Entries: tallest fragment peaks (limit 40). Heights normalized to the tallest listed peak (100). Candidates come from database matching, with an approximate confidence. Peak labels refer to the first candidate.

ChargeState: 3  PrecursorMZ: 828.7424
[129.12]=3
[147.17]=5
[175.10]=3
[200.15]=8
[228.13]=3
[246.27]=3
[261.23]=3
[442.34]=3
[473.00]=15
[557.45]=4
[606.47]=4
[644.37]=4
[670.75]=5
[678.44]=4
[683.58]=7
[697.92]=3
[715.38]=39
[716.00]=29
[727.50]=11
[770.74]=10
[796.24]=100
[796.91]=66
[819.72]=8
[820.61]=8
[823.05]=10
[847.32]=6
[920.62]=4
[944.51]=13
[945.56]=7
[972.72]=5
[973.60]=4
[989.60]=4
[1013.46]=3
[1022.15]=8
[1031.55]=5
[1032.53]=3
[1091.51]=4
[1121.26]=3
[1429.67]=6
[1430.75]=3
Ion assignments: 147.17 (y(1) +K), 246.27 (y(2) +V), 442.34 (y(4) +PV), 847.32 (y(8)), 944.51 (y(9) +P), 473.00 (y(9)²⁺), 1031.55 (y(10) +S), 644.37 (b(6)), 606.47 (b(10)²⁺), 670.75 (b(11)²⁺ +E), 727.50 (b(12)²⁺ +I), 819.72 (b(14)²⁺ +SP), 129.12 (y(1)-H2O), 228.13 (y(2)-H2O), 557.45 (b(10)-H3PO4²⁺), 678.44 (b(12)-H3PO4²⁺), 770.74 (b(13)²⁺ or b(14)-H3PO4²⁺), 796.24 (parent-H3PO4³⁺), 823.05 (parent-H2O³⁺), 945.56 (y(9) isotope), 1032.53 (y(10) isotope)
Possible identities: {"TGIRTDS[Phospho]REDEISPPPPNPVVK": 0.75, "something unlisted": 0.25}

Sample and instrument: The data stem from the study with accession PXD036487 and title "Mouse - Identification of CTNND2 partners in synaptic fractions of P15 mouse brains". Material from Mus musculus was analysed. Sample conditions: strain: Swiss; material: brain synaptic membrane fraction; time: postnatal day 15. The protein sample was treated with trypsin for digestion. Instrument: Orbitrap Fusion, HCD. MS2 resolution: low (0.5 m/z tolerance).